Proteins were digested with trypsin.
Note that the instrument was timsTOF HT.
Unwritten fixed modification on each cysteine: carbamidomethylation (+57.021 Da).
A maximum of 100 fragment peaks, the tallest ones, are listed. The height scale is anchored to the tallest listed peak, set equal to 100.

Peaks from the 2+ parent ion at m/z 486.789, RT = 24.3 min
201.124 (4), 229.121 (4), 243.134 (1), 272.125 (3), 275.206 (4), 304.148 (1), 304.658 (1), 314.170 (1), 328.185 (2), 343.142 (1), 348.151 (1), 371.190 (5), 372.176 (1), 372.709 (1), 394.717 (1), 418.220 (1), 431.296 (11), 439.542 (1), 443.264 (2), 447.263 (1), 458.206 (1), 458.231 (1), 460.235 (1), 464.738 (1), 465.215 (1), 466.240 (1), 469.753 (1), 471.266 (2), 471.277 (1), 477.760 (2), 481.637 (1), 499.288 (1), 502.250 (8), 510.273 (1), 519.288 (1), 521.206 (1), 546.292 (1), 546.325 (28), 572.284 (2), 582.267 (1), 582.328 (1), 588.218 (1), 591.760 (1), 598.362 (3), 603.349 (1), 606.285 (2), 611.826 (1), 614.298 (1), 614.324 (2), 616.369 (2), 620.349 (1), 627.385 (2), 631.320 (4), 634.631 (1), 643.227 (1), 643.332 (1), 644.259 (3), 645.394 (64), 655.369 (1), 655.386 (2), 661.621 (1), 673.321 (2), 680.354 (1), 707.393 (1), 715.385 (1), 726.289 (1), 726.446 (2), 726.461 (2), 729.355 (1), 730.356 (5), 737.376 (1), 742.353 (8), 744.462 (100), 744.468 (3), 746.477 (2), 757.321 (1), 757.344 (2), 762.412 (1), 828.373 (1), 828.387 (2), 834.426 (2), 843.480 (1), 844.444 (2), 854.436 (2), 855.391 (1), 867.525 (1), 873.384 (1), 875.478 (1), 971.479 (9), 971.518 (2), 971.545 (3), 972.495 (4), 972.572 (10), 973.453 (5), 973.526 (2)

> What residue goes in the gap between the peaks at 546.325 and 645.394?
The gap comes to 99.069. The residue that fits is valine (V), residue mass 99.068.

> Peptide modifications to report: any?
Nope.

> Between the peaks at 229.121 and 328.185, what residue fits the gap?
Gap of 99.064 observed, consistent with residue mass 99.068 for valine (V).

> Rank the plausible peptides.
DIVVDGVKK 98%

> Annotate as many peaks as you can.
mz,ion
201.124,a2
229.121,b2
272.125,int VDG
275.206,y2
314.170,int VVD
328.185,b3
371.190,int VVDG
431.296,y4
546.325,y5
627.385,y6-H2O
645.394,y6
680.354,b7-H2O
726.446,y7-H2O
744.462,y7
972.572,p

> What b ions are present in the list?
b2 and b3.